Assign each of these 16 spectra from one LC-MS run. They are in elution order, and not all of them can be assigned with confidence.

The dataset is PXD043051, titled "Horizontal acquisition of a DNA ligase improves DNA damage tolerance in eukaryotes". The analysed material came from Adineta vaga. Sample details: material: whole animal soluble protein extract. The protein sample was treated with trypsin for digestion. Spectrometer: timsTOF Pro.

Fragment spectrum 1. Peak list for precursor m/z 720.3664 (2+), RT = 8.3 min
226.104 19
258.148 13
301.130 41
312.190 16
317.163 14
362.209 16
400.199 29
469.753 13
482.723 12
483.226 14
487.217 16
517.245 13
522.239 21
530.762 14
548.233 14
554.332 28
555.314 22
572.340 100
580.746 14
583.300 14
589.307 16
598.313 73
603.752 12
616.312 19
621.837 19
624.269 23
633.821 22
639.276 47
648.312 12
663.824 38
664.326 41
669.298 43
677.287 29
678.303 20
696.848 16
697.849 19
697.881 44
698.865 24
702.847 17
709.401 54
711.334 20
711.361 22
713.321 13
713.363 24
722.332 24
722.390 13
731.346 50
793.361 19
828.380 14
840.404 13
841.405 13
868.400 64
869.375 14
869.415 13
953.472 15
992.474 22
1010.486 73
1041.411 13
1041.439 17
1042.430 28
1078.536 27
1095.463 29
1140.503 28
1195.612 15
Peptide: LMK(+57.02)GEDHPLSQK, doubtful, 35%; else LMK(+57.02)GEDHPISQK, doubtful, 35%
Peak identities (top candidate):
* 258.15 = y_2-NH3
* 317.16 = internal MK(+57.02)
* 362.21 = y_3
* 483.23 = b_8++
* 487.22 = internal K(+57.02)GED
* 530.76 = b_9-H2O++
* 554.33 = y_5-H2O
* 555.31 = y_5-NH3
* 572.34 = y_5
* 589.31 = y_10-H2O++
* 598.31 = y_10++
* 616.31 = b_5
* 663.82 = y_11++
* 664.33 = y_11++ 13C
* 709.40 = y_6
* 711.36 = p-H2O++
* 713.32 = b_6-H2O
* 731.35 = b_6
* 840.40 = a_7
* 841.41 = a_7 13C
* 868.40 = b_7
* 953.47 = y_8
* 992.47 = y_9-H2O
* 1010.49 = y_9
* 1078.54 = b_9
* 1195.61 = y_10

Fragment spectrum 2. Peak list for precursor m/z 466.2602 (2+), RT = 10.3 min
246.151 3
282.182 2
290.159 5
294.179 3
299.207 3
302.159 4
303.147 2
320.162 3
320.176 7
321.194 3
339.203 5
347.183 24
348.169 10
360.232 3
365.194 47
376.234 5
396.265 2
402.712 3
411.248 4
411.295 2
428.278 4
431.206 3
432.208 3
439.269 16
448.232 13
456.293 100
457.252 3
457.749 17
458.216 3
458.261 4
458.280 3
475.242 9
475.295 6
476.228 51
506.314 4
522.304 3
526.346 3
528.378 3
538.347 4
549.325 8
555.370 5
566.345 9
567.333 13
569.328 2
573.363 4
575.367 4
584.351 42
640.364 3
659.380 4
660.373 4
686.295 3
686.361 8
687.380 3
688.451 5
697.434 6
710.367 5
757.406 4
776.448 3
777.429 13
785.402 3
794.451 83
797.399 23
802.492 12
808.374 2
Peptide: HN(-17.03)LQPLAR, leaning, 75%
Peak identities:
* 246.15 = y_2
* 282.18 = internal PLA
* 320.18 = a_3
* 339.20 = internal LQP
* 348.17 = b_3
* 439.27 = y_4-NH3
* 448.23 = a_4
* 456.29 = y_4
* 457.25 = p-H2O++
* 457.75 = p-NH3++
* 458.22 = b_4-H2O
* 476.23 = b_4
* 567.33 = y_5-NH3
* 584.35 = y_5
* 686.36 = b_6
* 697.43 = y_6
* 757.41 = b_7
* 777.43 = y_7-NH3
* 794.45 = y_7

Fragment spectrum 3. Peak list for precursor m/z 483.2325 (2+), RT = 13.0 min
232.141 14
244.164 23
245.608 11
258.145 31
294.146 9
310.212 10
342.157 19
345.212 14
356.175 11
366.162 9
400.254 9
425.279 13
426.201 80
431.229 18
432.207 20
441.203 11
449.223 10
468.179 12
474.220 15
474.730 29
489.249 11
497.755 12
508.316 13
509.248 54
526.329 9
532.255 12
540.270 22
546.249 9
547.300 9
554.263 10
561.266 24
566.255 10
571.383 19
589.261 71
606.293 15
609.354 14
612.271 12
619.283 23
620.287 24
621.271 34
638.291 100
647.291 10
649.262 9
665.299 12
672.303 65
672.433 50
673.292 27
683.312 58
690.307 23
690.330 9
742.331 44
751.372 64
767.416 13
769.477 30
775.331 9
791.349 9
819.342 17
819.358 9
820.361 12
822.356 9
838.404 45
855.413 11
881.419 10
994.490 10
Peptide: no confident match

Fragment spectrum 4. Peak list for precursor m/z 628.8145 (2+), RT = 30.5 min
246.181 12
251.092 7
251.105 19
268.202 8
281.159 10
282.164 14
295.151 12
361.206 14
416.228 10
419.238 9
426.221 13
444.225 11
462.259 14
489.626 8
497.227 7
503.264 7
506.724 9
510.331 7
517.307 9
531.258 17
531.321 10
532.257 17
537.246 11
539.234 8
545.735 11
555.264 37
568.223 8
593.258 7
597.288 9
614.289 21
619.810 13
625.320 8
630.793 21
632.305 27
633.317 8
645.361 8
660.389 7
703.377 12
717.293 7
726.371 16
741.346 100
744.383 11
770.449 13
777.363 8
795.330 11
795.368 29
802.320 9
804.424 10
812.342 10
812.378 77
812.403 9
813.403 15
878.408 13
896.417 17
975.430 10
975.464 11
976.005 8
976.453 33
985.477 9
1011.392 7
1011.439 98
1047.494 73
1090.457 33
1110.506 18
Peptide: no confident match

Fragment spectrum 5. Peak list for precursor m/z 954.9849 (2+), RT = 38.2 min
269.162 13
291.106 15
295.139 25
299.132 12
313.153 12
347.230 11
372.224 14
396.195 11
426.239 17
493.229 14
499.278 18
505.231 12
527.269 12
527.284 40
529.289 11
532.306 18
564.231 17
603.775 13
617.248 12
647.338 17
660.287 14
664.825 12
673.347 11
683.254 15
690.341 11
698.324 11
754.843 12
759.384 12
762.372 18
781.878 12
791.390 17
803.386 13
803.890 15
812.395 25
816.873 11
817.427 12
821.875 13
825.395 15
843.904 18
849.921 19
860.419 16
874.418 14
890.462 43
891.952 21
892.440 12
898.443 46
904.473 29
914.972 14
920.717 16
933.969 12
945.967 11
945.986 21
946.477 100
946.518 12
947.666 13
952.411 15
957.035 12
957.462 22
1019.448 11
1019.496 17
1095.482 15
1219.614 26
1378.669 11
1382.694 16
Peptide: unidentified

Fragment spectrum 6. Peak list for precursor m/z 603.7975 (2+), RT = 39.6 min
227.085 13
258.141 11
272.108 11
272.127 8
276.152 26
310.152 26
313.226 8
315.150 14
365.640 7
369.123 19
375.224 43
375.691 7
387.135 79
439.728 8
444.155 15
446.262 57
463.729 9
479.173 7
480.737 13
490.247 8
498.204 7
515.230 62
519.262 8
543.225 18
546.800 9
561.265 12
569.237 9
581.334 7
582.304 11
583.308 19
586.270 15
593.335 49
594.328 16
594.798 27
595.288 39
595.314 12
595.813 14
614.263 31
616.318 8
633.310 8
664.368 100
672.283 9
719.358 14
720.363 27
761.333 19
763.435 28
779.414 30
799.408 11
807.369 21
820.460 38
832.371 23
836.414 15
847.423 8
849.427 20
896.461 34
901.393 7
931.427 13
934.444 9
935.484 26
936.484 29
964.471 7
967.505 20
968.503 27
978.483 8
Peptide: C(+39.99)KDGVAFAVEK, leaning, 75%
Peak identities:
* 258.14 = y_2-H2O
* 272.11 = b_2
* 272.13 = internal DGV
* 276.15 = y_2
* 369.12 = b_3-H2O
* 375.22 = y_3
* 387.14 = b_3
* 444.16 = b_4
* 446.26 = y_4
* 515.23 = a_5
* 543.23 = b_5
* 586.27 = a_6
* 593.34 = y_5
* 594.80 = p-H2O++
* 595.29 = p-NH3++
* 614.26 = b_6
* 664.37 = y_6
* 761.33 = b_7
* 763.44 = y_7
* 820.46 = y_8
* 832.37 = b_8
* 931.43 = b_9
* 935.48 = y_9
* 936.48 = y_9 13C

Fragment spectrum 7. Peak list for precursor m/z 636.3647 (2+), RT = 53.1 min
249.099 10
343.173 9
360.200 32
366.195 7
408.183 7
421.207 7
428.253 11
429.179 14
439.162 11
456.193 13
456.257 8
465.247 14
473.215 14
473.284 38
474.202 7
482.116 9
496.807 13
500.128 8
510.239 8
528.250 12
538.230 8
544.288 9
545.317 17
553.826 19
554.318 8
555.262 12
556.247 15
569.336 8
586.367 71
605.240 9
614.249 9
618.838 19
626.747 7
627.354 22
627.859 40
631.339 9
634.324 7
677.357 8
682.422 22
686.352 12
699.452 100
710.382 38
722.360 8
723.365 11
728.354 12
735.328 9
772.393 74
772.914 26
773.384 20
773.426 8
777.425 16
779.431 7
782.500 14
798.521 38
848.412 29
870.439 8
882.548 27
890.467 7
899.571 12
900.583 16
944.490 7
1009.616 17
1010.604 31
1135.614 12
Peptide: FN(-17.03)QTVILLGQR, leaning, 65%; else FNQ(-17.03)TVILLGQR, doubtful, 5%
Peak identities (top candidate):
* 343.17 = y_3-NH3
* 360.20 = y_3
* 456.19 = b_4-H2O
* 456.26 = y_4-NH3
* 473.28 = y_4
* 474.20 = b_4
* 553.83 = y_10-H2O++
* 554.32 = y_10-NH3++
* 555.26 = b_5-H2O
* 556.25 = b_5-NH3
* 569.34 = y_5-NH3
* 586.37 = y_5
* 627.35 = p-H2O++
* 682.42 = y_6-NH3
* 686.35 = b_6
* 699.45 = y_6
* 798.52 = y_7
* 882.55 = y_8-NH3
* 899.57 = y_8
* 1009.62 = y_9-H2O
* 1010.60 = y_9-NH3

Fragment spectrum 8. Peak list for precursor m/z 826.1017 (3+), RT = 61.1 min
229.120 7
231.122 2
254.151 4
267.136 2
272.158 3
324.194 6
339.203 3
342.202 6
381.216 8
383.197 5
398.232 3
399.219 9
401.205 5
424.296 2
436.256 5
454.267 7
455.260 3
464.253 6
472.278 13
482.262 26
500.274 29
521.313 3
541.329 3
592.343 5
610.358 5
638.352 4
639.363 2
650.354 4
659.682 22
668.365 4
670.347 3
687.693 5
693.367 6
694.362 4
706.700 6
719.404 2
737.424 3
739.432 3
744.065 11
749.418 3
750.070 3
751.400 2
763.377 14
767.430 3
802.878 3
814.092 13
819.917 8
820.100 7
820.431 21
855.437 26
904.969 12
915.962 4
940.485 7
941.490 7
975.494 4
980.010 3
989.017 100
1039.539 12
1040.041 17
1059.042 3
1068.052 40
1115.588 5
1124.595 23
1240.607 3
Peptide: unknown

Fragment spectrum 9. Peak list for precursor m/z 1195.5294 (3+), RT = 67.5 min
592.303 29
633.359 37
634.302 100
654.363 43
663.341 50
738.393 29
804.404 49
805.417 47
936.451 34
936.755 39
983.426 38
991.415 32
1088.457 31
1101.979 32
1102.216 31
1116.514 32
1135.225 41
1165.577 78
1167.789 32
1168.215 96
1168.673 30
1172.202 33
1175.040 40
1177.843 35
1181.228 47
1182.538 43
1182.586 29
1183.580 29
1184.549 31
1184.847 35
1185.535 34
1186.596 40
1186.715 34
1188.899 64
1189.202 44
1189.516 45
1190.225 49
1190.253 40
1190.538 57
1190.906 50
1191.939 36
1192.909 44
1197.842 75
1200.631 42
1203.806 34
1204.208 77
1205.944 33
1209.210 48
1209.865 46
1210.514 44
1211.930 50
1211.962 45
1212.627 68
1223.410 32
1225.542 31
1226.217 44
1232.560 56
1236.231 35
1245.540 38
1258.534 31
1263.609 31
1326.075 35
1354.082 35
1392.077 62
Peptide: unknown

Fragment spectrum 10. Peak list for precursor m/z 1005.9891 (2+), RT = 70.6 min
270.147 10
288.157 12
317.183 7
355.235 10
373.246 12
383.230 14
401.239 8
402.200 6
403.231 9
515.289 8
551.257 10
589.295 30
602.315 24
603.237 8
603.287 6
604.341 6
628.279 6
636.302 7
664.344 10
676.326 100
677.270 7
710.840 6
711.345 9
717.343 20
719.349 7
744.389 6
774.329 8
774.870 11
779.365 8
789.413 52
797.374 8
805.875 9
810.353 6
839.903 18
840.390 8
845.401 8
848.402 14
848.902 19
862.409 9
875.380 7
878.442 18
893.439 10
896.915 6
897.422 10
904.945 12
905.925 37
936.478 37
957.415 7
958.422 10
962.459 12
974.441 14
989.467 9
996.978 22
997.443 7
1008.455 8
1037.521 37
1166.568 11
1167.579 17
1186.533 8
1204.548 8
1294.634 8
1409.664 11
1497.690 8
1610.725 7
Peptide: SISLNSDQETFLSADDLR, confident, 99%
Peak identities:
* 270.15 = b_3-H2O
* 288.16 = b_3
* 373.25 = a_4
* 383.23 = b_4-H2O
* 401.24 = b_4
* 402.20 = internal SLNS
* 403.23 = y_3
* 515.29 = b_5
* 589.30 = y_5
* 602.32 = b_6
* 676.33 = y_6
* 717.34 = b_7
* 789.41 = y_7
* 805.88 = y_14++
* 845.40 = b_8
* 862.41 = y_15++
* 896.92 = y_16-H2O++
* 897.42 = y_16-NH3++
* 905.93 = y_16++
* 936.48 = y_8
* 957.42 = b_9-NH3
* 962.46 = y_17++
* 974.44 = b_9
* 996.98 = p-H2O++
* 1037.52 = y_9
* 1166.57 = y_10
* 1204.55 = b_11-H2O
* 1294.63 = y_11
* 1409.66 = y_12
* 1610.73 = y_14

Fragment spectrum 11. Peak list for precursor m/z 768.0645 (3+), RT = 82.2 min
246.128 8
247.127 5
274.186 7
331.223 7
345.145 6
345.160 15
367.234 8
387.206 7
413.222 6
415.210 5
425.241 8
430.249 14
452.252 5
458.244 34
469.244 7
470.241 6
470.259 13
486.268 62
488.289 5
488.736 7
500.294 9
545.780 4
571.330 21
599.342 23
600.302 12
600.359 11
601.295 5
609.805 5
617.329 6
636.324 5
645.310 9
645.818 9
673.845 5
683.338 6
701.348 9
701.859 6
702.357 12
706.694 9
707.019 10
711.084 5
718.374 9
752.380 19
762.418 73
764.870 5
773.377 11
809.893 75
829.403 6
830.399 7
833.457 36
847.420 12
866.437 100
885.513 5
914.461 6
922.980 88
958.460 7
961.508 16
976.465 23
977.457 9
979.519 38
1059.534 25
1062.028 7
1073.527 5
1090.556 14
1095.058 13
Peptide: LAC(+57.02)LLLDTINEAVQS(+27.99)TNDRK, doubtful, 15%; else LAC(+57.02)LLLDTINEAVQST(+27.99)NDRK, doubtful, 15%
Peak identities (top candidate):
* 345.15 = internal QS(+27.99)T
* 345.16 = b_3
* 387.21 = internal C(+57.02)LL
* 430.25 = a_4
* 458.24 = b_4
* 500.29 = internal C(+57.02)LLL
* 571.33 = b_5
* 645.31 = y_11++
* 701.86 = y_12++
* 706.69 = y_18+++
* 752.38 = y_13++
* 809.89 = y_14++
* 866.44 = y_15++
* 914.46 = y_16-NH3++
* 922.98 = y_16++
* 958.46 = y_8-NH3
* 979.52 = y_17++
* 1059.53 = y_18++
* 1095.06 = y_19++

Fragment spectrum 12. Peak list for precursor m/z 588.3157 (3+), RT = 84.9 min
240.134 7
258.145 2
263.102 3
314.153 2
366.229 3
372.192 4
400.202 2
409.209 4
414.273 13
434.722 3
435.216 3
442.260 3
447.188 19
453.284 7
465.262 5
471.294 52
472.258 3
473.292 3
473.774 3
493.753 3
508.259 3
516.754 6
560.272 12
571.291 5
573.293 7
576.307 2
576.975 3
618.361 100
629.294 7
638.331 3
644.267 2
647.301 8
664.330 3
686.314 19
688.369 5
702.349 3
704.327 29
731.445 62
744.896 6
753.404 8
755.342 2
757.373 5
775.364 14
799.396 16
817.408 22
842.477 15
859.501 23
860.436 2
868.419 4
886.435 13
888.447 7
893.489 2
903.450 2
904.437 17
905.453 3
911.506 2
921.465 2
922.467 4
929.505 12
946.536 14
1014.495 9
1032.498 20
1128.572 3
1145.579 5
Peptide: QFKTILNTTINLQND, doubtful, 35%
Peak identities:
* 366.23 = b_6++
* 465.26 = b_8-NH3++
* 473.77 = b_8++
* 618.36 = b_5
* 731.45 = b_6
* 799.40 = y_7-H2O
* 817.41 = y_7
* 929.51 = b_8-NH3
* 946.54 = b_8
* 1014.50 = y_9-H2O
* 1032.50 = y_9
* 1145.58 = y_10

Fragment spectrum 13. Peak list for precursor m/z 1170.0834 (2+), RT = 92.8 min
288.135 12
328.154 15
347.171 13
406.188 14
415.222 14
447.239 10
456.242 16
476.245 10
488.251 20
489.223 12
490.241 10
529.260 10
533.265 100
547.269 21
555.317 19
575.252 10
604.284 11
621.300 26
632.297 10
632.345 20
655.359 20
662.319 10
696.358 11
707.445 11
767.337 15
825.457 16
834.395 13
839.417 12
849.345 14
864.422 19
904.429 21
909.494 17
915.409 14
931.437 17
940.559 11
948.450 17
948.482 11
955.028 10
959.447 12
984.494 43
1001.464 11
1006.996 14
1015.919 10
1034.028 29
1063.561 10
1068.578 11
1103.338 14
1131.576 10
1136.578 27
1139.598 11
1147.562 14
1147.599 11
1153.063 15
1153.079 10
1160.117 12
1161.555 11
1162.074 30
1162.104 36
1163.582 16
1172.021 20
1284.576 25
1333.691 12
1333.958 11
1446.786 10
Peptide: MVNLYYFASINNYLVGGTGNK as its M+1 isotope, leaning, 80%
Peak identities:
* 476.25 = y_5
* 533.27 = y_6
* 604.28 = b_5-NH3
* 621.30 = b_5
* 632.35 = y_7
* 767.34 = b_6-NH3
* 931.44 = b_7
* 1136.58 = y_11

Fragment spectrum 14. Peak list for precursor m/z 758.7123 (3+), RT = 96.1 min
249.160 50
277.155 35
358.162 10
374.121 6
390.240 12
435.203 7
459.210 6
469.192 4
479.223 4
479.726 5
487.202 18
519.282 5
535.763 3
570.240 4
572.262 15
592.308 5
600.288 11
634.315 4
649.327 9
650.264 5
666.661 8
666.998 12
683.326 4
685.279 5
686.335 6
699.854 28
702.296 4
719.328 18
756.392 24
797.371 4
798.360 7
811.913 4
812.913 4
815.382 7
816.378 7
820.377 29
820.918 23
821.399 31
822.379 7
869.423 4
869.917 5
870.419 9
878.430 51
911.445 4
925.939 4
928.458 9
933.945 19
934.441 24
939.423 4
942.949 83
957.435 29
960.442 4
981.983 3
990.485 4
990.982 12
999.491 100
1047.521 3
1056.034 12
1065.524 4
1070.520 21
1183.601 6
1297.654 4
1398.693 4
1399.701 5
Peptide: no confident match

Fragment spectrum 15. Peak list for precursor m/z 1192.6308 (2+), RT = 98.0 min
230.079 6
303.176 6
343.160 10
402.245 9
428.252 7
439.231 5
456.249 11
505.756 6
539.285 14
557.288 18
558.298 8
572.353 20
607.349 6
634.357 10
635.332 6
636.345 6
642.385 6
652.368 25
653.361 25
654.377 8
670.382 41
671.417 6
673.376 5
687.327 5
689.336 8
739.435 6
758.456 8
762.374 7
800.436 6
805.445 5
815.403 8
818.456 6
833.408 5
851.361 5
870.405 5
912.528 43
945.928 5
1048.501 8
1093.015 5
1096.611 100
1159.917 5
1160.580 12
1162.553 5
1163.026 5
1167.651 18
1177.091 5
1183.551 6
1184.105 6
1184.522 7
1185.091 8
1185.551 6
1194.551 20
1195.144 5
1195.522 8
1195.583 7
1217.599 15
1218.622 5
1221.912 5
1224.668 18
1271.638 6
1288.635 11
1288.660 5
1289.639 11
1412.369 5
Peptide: N(+0.98)NLITIFDDLGAPSPGSVGLVQR, leaning, 75%; else NN(+0.98)LITIFDDLGAPSPGSVGLVQR, doubtful, 25%
Peak identities (top candidate):
* 230.08 = b_2
* 303.18 = y_2
* 343.16 = b_3
* 402.25 = y_3
* 428.25 = a_4
* 456.25 = b_4
* 539.29 = b_5-H2O
* 557.29 = b_5
* 572.35 = y_5
* 642.39 = a_6
* 652.37 = b_6-H2O
* 653.36 = b_6-NH3
* 670.38 = b_6
* 671.42 = y_6
* 758.46 = y_7
* 912.53 = y_9
* 1096.61 = y_11
* 1160.58 = b_10
* 1167.65 = y_12
* 1184.11 = p-NH3++
* 1217.60 = b_11
* 1224.67 = y_13
* 1271.64 = b_12-NH3
* 1288.64 = b_12
* 1289.64 = b_12 13C

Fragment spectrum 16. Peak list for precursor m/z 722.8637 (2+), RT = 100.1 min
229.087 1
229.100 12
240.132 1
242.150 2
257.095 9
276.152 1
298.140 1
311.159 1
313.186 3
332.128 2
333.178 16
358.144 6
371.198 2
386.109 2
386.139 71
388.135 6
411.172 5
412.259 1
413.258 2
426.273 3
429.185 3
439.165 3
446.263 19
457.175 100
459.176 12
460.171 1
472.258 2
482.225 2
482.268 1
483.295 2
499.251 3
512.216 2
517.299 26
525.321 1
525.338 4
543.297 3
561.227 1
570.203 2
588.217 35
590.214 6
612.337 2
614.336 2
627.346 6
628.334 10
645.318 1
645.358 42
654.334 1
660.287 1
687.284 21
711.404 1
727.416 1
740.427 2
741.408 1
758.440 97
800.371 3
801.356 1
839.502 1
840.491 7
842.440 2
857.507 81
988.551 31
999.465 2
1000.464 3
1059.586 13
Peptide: C(+39.99)LEAMVLQALGEK, leaning, 75%
Peak identities:
* 229.10 = a_2
* 242.15 = internal LQ
* 257.10 = b_2
* 276.15 = y_2
* 313.19 = internal LQA
* 332.13 = internal EAM
* 333.18 = y_3
* 358.14 = a_3
* 386.14 = b_3
* 412.26 = internal VLQA
* 426.27 = internal LQAL
* 439.17 = b_4-H2O
* 446.26 = y_4
* 457.18 = b_4
* 472.26 = internal MVLQ
* 517.30 = y_5
* 570.20 = b_5-H2O
* 588.22 = b_5
* 627.35 = y_6-H2O
* 628.33 = y_6-NH3
* 645.36 = y_6
* 687.28 = b_6
* 740.43 = y_7-H2O
* 741.41 = y_7-NH3
* 758.44 = y_7
* 800.37 = b_7
* 839.50 = y_8-H2O
* 840.49 = y_8-NH3
* 857.51 = y_8
* 988.55 = y_9
* 999.47 = b_9
* 1059.59 = y_10